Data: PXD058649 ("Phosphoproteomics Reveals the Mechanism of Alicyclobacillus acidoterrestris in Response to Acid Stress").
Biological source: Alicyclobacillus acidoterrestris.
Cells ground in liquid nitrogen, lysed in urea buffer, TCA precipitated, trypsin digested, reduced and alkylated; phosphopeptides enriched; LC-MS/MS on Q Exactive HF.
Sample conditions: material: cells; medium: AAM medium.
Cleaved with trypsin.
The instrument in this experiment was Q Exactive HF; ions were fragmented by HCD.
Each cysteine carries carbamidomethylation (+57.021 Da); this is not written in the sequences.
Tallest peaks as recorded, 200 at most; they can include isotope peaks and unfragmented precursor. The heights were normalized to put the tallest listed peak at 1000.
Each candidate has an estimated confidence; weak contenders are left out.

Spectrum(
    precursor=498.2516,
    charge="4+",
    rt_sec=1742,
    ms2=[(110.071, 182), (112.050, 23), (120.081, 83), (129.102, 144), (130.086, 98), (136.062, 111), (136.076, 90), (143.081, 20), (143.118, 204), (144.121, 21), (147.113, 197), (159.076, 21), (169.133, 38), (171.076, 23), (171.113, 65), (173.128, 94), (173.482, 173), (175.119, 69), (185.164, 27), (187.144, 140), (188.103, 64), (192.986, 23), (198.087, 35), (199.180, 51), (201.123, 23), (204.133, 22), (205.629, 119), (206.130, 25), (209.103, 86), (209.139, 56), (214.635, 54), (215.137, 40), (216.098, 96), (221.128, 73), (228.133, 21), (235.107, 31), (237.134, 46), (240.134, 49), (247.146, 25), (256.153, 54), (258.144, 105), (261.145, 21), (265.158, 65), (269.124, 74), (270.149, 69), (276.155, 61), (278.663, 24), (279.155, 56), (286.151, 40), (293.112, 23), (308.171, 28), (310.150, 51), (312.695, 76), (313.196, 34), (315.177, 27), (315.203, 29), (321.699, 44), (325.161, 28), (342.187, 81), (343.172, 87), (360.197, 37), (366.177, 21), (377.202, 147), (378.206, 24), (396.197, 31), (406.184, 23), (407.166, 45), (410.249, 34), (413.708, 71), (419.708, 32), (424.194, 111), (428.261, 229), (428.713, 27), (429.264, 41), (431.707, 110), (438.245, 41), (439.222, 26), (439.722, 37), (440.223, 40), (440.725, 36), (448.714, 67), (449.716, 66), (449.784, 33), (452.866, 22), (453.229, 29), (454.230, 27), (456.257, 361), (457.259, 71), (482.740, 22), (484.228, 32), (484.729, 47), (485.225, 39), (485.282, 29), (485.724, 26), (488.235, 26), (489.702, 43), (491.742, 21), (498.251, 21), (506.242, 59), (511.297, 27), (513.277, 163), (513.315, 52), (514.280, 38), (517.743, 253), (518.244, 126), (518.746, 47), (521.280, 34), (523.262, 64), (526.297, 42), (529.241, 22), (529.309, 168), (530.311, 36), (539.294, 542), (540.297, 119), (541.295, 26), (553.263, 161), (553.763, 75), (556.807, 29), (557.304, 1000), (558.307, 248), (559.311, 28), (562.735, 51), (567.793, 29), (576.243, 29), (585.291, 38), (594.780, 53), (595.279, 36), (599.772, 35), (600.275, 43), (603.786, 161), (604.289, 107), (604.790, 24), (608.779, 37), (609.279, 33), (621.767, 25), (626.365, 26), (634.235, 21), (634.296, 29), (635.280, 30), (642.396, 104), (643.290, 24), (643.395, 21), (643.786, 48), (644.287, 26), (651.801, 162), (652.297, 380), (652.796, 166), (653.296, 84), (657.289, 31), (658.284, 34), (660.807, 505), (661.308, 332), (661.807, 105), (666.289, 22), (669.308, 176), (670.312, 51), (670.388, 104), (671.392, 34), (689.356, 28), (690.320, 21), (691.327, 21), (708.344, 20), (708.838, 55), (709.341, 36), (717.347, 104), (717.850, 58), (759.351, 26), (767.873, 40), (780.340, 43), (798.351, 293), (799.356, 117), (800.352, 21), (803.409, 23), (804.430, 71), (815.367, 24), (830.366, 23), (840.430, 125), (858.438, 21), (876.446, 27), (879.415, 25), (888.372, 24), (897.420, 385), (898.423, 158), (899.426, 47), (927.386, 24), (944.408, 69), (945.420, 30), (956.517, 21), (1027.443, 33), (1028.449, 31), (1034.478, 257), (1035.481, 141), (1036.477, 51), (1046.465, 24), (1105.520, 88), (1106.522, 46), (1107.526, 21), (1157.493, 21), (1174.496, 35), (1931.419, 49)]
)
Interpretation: ERGITINTAHVEYETEK
Estimated confidence: high
Close rivals: none
Elemental formula: C85H136N24O31; Precursor mass error: -1.5 ppm; Intensity explained: 71%; Bonds covered: 15 of 16; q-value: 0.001; Organism: Alicyclobacillus acidoterrestris; Order not fixed by the main ion series: E1-R2
What each peak is:
110.071  imm H
129.102  y(1)-H2O
130.086  y(1)-NH3
136.076  imm Y
143.118  int(GI-CO)
144.121  int(GI-CO) iso1
147.113  y(1)
171.113  int(GI)
187.144  int(IT-CO)
188.103  int(NT-CO)
198.087  int(NT-H2O)
209.103  int(AH)
209.139  int(HV-CO)
215.137  int(IT)
216.098  int(NT)
228.133  int(IN)
237.134  int(HV)
258.144  y(2)-H2O
269.124  b(2)-NH3
270.149  b(5)-H2O^2
276.155  y(2)
279.155  b(5)^2
286.151  b(2)
293.112  int(EY)
308.171  int(AHV)
310.150  int(TAH)
315.177  a(3)
325.161  b(3)-H2O
343.172  b(3)
366.177  int(HVE)
377.202  y(3)
378.206  y(3) iso1
424.194  int(NTAH)
428.261  a(4)
429.264  a(4) iso1
438.245  b(4)-H2O
456.257  b(4)
457.259  b(4) iso1
488.235  y(4)-H2O
498.251  precursor^4
506.242  y(4)
517.743  y(8)^2
518.244  y(8)^2 iso1
518.746  y(8)^2 iso2
529.241  int(HVEY)
529.309  a(5)
530.311  a(5) iso1
539.294  b(5)-H2O
540.297  b(5)-H2O iso1
541.295  b(5)-H2O iso2
553.263  y(9)^2
553.763  y(9)^2 iso1
557.304  b(5)
558.307  b(5) iso1
559.311  b(5) iso2
594.780  y(10)-H2O^2
595.279  y(10)-H2O^2 iso1
603.786  y(10)^2
604.289  y(10)^2 iso1
604.790  y(10)^2 iso2
642.396  a(6)
643.395  a(6) iso1
651.801  y(11)-H2O^2
652.297  y(11)-NH3^2
652.796  y(11)-NH3^2 iso1
653.296  y(11)-NH3^2 iso2
660.807  y(11)^2
661.308  y(11)^2 iso1
661.807  y(11)^2 iso2
669.308  y(5)
670.312  y(5) iso1
670.388  b(6)
671.392  b(6) iso1
708.344  y(12)-H2O^2
708.838  y(12)-NH3^2
709.341  y(12)-NH3^2 iso1
717.347  y(12)^2
717.850  y(12)^2 iso1
767.873  y(13)^2
780.340  y(6)-H2O
798.351  y(6)
799.356  y(6) iso1
879.415  y(7)-H2O
897.420  y(7)
898.423  y(7) iso1
899.426  y(7) iso2
956.517  b(9)
1034.478  y(8)
1035.481  y(8) iso1
1036.477  y(8) iso2
1105.520  y(9)
1106.522  y(9) iso1
1107.526  y(9) iso2